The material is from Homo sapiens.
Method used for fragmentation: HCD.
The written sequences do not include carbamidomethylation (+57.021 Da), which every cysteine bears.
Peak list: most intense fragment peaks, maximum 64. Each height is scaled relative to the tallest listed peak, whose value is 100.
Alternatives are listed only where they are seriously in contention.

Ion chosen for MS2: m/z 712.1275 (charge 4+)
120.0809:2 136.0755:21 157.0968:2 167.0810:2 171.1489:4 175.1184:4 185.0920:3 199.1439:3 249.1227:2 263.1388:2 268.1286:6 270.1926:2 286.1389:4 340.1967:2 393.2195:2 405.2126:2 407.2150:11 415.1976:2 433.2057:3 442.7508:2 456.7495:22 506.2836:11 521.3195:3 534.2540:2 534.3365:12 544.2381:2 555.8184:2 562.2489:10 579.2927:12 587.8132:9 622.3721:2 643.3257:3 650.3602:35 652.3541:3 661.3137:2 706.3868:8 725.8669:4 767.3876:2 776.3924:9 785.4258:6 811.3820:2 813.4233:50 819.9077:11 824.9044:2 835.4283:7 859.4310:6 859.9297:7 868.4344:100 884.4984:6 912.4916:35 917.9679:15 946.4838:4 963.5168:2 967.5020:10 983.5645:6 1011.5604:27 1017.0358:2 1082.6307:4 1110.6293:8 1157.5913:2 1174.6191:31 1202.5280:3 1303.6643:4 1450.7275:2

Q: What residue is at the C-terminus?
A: R, arginine.

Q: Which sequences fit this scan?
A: RLPPGEYVVVPSTFEPNKEGDFVLR
Match confidence: 0.99
Also possible: n/a

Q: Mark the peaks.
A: 120.0809 -> Imm-F; 136.0755 -> Imm-Y; 157.0968 -> int PS-CO; 167.0810 -> int PS-H2O; 171.1489 -> int VV-CO; 175.1184 -> y(1); 185.0920 -> int PS; 199.1439 -> int VV; 249.1227 -> int TF; 263.1388 -> int YV; 268.1286 -> int PST-H2O; 270.1926 -> b(2); 286.1389 -> int PST; 340.1967 -> int PNK; 407.2150 -> b(7)++; 433.2057 -> int PSTF; 456.7495 -> b(8)++; 506.2836 -> b(9)++; 521.3195 -> b(5); 534.3365 -> y(4); 544.2381 -> int PPGEY; 555.8184 -> b(10)++; 562.2489 -> int PSTFE; 579.2927 -> y(15)+++; 587.8132 -> y(10)++; 643.3257 -> y(11)-H2O++; 650.3602 -> b(6); 706.3868 -> y(6); 725.8669 -> y(12)++; 767.3876 -> y(13)-H2O++; 776.3924 -> y(13)++; 785.4258 -> a(7); 813.4233 -> b(7); 819.9077 -> y(14)++; 835.4283 -> y(7); 859.4310 -> y(23)+++; 868.4344 -> y(15)++; 884.4984 -> a(8); 912.4916 -> b(8); 917.9679 -> y(16)++; 963.5168 -> y(8); 967.5020 -> y(17)++; 983.5645 -> a(9); 1011.5604 -> b(9); 1017.0358 -> y(18)++; 1082.6307 -> a(10); 1110.6293 -> b(10); 1157.5913 -> y(10)-NH3; 1174.6191 -> y(10); 1303.6643 -> y(11); 1450.7275 -> y(12)

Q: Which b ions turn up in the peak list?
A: b2, b5, b6, b7, b8, b9 and b10.

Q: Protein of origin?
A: Calpain-1 catalytic subunit (CAPN1, P07384), residues 488 to 512.

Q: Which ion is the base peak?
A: m/z 868.4344 is assigned as y(15)++, that is, the last 15 residues (PSTFEPNKEGDFVLR), charge 2+.